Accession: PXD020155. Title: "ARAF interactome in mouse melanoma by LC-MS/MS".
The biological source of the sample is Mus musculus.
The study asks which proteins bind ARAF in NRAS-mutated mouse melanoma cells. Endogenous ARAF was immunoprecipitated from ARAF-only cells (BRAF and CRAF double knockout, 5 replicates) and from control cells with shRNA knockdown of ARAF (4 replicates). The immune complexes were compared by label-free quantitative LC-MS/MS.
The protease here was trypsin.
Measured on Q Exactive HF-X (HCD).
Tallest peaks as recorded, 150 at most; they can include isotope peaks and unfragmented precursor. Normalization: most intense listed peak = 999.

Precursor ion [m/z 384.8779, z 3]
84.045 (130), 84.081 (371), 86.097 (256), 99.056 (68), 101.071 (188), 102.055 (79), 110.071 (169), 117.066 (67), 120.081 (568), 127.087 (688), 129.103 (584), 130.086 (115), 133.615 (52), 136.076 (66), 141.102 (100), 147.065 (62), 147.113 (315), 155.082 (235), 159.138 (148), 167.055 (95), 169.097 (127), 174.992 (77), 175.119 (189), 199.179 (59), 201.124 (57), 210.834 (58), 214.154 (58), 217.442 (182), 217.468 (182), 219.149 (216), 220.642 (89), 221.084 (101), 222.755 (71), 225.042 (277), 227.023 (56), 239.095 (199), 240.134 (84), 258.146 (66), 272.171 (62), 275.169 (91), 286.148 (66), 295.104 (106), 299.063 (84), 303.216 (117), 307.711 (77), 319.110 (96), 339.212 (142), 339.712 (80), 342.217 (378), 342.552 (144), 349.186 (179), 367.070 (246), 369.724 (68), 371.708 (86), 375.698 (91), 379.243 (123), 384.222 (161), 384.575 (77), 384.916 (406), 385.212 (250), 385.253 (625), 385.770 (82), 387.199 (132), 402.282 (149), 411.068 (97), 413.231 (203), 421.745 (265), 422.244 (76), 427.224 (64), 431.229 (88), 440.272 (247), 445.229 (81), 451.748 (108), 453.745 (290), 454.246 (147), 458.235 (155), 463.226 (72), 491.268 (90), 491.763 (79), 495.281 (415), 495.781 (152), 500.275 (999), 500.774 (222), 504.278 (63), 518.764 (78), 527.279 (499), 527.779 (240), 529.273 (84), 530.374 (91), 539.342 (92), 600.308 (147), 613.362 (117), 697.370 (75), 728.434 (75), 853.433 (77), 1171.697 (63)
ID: VFNDM(ox)KVRK 0.99
Chemical formula: C50H85N15O14S
Mass error: -0.2 ppm
Explained intensity: 31%
Bonds covered: 7 of 8
Neutral mass: 1151.612 Da
Stretches of unproven order: N3-D4
Ions assigned: {"147.113": "y1", "303.216": "y2", "402.282": "y3", "530.374": "y4", "339.212": "y5^2", "453.745": "y7^2", "527.279": "y8^2", "129.103": "y1-H2O", "130.086": "y1-NH3", "421.745": "y7-CH4SO^2", "445.229": "y7-NH3^2", "495.281": "y8-CH4SO^2", "518.764": "y8-NH3^2", "219.149": "a2", "84.081": "imm. K-NH3", "120.081": "imm. F", "339.712": "y5^2+i", "422.244": "y7-CH4SO^2+i", "454.246": "y7^2+i", "495.781": "y8-CH4SO^2+i", "527.779": "y8^2+i"}